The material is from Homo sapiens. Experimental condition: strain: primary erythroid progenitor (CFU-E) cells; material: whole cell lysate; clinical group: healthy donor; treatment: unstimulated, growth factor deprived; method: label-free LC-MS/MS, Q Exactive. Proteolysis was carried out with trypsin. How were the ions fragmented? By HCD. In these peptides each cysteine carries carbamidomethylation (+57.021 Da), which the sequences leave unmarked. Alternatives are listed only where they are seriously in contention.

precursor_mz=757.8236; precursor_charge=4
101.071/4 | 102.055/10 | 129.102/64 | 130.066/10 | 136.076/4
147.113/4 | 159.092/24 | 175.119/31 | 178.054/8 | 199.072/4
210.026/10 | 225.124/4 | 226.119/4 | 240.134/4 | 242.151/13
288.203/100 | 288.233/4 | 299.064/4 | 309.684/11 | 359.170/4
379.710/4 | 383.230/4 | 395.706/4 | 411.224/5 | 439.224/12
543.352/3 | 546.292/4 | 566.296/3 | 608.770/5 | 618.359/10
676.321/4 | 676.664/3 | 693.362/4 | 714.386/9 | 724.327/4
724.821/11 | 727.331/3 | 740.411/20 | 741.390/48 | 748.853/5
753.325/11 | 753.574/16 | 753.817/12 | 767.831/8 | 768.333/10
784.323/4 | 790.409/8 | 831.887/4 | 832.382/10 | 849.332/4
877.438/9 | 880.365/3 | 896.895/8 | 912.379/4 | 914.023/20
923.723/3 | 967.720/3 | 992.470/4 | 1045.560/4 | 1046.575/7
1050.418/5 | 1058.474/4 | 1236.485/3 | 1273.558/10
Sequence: KMESEEDSNWEKSPDN(+0.98)EDSGDSKDIR
Probability correct: 85%
Other contenders: KMESEEDSNWEKSPDNEDSGDSKDIR at M+1 [10%]
The 1 Da shift has two readings: isotope or deamidation.
Modified residues: deamidation on N16 | Formula: C121H186N34O55S | Calculated monoisotopic mass: 3027.2523 Da | Mass error: +4.3 ppm | Intensity explained: 47% | Cleavages seen: 13 of 25 | Source protein: Golgi phosphoprotein 3-like (GOLPH3L, Q9H4A5) | Organism: Homo sapiens | Observed mass: 3027.265 Da | Stretches of unproven order: K1-M2, E3-D7, S8-N9, P14-E17, G20-D21, S22-D24
Peak labels for the leading candidate: 102.055 [imm. E], 159.092 [imm. W], 175.119 [y1], 288.203 [y2], 309.684 [y5²⁺], 395.706 [y7²⁺], 439.224 [y8²⁺], 618.359 [y5], 724.821 [y13²⁺], 727.331 [y19³⁺], 753.325 [p-H2O⁴⁺], 753.574 [p-NH3⁴⁺], 768.333 [y14²⁺], 790.409 [y7], 832.382 [y15²⁺], 849.332 [b7], 877.438 [y8], 896.895 [y16²⁺], 923.723 [y24³⁺], 992.470 [y9], 1050.418 [b9], 1236.485 [b10]